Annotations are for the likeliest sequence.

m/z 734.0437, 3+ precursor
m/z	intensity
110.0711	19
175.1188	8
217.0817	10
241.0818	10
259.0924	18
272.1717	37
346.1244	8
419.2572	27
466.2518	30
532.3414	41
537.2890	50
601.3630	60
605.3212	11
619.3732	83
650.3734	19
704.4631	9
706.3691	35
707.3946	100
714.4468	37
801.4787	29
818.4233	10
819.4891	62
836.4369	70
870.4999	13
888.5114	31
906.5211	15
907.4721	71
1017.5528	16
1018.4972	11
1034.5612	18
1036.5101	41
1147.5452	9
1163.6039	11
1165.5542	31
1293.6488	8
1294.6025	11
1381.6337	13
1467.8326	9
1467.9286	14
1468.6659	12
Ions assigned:
- 110.0711: imm(H)
- 175.1188: y1
- 217.0817: int. SE
- 241.0818: int. EE-18
- 259.0924: int. EE
- 272.1717: y2
- 346.1244: int. SEE
- 419.2572: b1
- 466.2518: y4
- 532.3414: b2
- 537.2890: y5
- 601.3630: b3-18
- 619.3732: b3
- 650.3734: y6
- 707.3946: y7
- 714.4468: b4-18
- 801.4787: b5-18
- 818.4233: y8-18
- 819.4891: b5
- 836.4369: y8
- 888.5114: b6-18
- 906.5211: b6
- 907.4721: y9
- 1017.5528: b7-18
- 1018.4972: y10-18
- 1036.5101: y10
- 1147.5452: y11-18
- 1165.5542: y11
- 1293.6488: b9
- 1294.6025: y12
- 1381.6337: y13
- 1468.6659: y14
Possible peptides: {"(tmtpro)-NISLSSEEEAEGLAGHPR": "99%"}
Monoisotopic mass: 2199.1092 Da; Cleavages seen: 16 of 17; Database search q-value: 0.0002; Protein match: Rab-like protein 6 (Rabl6, A6JT87); Residues the ladder does not order: G15-H16

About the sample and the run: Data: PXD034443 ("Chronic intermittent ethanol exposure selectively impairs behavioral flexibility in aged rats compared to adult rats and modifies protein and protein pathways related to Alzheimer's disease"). The sample was taken from Rattus norvegicus. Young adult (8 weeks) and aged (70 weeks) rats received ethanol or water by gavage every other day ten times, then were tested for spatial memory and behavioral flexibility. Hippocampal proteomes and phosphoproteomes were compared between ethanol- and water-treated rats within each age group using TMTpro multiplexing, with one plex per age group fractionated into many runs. Sample details: material: hippocampus; time: young adult (8 weeks old at start); tmt mix: ethanol gavage and water gavage rats; fraction: 13. enzyme=trypsin. Tandem mass spectra were obtained on Q Exactive HF.